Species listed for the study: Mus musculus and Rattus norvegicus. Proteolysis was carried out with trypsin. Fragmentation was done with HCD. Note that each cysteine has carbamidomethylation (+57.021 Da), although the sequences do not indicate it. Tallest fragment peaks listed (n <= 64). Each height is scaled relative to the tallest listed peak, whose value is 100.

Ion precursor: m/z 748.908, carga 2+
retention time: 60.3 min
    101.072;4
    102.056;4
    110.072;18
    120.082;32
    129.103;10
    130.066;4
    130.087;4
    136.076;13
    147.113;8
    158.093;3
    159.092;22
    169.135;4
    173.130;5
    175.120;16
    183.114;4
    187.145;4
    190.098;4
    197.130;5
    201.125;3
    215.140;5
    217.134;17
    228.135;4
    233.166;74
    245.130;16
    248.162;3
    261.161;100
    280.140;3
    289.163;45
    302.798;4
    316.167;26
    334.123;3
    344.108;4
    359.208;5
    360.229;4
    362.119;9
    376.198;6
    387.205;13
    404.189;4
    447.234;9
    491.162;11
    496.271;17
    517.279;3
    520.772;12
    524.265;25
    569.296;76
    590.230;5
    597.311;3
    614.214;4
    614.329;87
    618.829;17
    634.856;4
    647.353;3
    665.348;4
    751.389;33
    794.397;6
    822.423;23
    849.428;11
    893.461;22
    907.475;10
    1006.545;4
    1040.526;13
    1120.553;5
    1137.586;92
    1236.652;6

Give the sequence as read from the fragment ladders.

The precursor, m/z 748.908 with charge state 2+, has neutral mass 1495.801 Da.

y ions read from the C-terminal end; the starting point is water plus a proton (19.018):
y1 175.120: +156.102 = R
y 289.163: +114.043 = perhaps N, or G + G
y 404.189: +115.026 = D
y 517.279: +113.090 = L/I
y 614.329: +97.050 = P
y 751.389: +137.060 = H
y 822.423: +71.034 = A
y 893.461: +71.038 = A
y 1040.526: +147.065 = F
y 1137.586: +97.060 = P
y 1236.652: +99.066 = V
Delta (MH+ - last y): 260.16 = a gap (could be F + L/I, in either order)

From the N-terminus, the b series, with one proton (1.007) as its origin:
b2 261.161: +260.154 = a gap (could be F + L/I, in either order)
b3 360.229: +99.068 = V

Sequence with mass gaps: [260.154 Da]VPFAAHPLD[114.043 Da]R. L stands for leucine or isoleucine, which have the same mass.

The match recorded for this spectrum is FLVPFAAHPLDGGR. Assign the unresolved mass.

FL accounts for the 260.154 gap (calc. 260.152).
GG accounts for the 114.043 gap (calc. 114.043).
The whole peptide comes to 1495.794 Da, against 1495.801 measured.

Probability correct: 99%
Annotated peaks: 110.072 is H immonium; 120.082 is F immonium; 158.093 is y1-NH3; 169.135 is internal-VP-CO; 175.120 is y1; 197.130 is internal-VP; 217.134 is internal-PF-CO; 233.166 is a2; 245.130 is internal-PF; 261.161 is b2; 280.140 is internal-AAH; 289.163 is y3; 316.167 is internal-PFA; 360.229 is b3; 376.198 is y7²⁺; 387.205 is internal-PFAA; 404.189 is y4; 447.234 is y9²⁺; 517.279 is y5; 520.772 is y10²⁺; 524.265 is internal-PFAAH; 569.296 is y11²⁺; 614.329 is y6; 618.829 is y12²⁺; 751.389 is y7; 822.423 is y8; 893.461 is y9; 1040.526 is y10; 1120.553 is y11-NH3; 1137.586 is y11; 1236.652 is y12